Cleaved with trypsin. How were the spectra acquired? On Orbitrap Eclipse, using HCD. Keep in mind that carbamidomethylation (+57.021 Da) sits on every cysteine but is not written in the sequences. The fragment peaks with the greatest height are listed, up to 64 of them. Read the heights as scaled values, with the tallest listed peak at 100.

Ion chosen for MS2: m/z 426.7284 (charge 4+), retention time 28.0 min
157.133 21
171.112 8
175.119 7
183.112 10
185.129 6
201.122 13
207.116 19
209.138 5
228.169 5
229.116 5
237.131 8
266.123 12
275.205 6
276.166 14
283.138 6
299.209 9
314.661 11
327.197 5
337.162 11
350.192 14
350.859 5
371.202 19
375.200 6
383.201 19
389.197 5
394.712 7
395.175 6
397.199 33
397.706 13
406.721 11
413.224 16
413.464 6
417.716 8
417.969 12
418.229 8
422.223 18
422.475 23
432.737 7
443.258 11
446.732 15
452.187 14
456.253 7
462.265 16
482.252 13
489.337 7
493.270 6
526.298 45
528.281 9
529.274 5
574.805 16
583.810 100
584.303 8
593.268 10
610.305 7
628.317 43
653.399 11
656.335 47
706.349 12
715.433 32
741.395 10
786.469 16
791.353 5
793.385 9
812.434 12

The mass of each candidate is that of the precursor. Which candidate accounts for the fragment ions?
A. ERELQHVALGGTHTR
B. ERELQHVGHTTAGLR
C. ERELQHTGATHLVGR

Choice A (ERELQHVALGGTHTR).

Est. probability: 99%
Peak identities: 157.133 int AL-CO, 171.112 int VA, 175.119 y1, 185.129 int AL, 207.116 y3++, 209.138 int HV-CO, 237.131 int HV, 266.123 int QH, 276.166 y2, 314.661 y6++, 350.192 y10+++, 371.202 y7++, 397.199 b6++, 406.721 y8++, 413.224 y3, 422.223 p-H2O++++, 422.475 p-NH3++++, 446.732 b7++, 456.253 y9++, 482.252 b8++, 528.281 b4, 610.305 y6-H2O, 628.317 y6, 656.335 b5, 706.349 b13-NH3++, 741.395 y7, 793.385 b6, 812.434 y8